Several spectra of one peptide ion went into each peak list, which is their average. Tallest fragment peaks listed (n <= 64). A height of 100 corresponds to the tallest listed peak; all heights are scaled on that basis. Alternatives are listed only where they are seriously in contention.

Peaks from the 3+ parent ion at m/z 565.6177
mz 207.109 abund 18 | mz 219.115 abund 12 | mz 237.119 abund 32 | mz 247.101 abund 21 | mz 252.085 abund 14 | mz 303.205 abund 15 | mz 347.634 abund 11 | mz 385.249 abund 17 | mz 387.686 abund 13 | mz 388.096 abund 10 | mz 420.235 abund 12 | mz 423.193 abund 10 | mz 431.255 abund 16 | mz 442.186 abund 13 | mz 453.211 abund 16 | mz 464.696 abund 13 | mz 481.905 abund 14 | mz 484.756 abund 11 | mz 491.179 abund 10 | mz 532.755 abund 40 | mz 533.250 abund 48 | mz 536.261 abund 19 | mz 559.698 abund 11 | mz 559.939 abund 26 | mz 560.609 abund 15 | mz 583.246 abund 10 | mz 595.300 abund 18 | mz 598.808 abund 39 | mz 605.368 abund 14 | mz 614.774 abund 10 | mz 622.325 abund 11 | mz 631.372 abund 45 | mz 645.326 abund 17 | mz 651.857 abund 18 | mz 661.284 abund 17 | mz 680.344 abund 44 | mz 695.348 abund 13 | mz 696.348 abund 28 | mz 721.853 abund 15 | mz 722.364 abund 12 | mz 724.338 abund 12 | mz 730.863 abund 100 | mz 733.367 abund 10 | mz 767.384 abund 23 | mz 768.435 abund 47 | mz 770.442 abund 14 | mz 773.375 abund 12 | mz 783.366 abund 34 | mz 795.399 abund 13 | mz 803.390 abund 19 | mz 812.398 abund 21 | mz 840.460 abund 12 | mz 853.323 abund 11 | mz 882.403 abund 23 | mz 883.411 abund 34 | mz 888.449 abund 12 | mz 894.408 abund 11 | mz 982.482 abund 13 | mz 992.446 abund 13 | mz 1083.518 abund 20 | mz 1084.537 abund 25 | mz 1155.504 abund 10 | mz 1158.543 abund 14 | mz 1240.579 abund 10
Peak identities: 303.21 is y3 +VGK; 431.26 is y5 +GA; 631.37 is y7 +SI; 768.44 is y8 +H; 420.24 is y9++ +A; 484.76 is y10++ +E; 1083.52 is y11 +D; 598.81 is y12++ +L; 680.34 is y13++ +Y; 730.86 is y14++ +T; 812.40 is y15++ +Y; 661.28 is b12++; 533.25 is y11-H2O++; 721.85 is y14-H2O++; 722.36 is y14-NH3++; 803.39 is y15-H2O++; 207.11 is a2; 559.94 is p-NH3+++; 1084.54 is y11 isotope
First choice: AYTYLDEAHSIGAVGK
Certainty: confident
Modifications: none | Formula: C76H115N19O25 | Order not shown by the fragments: S10-I11, V14-K16

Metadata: This sample is of Zea mays origin. Fragmentation by CID.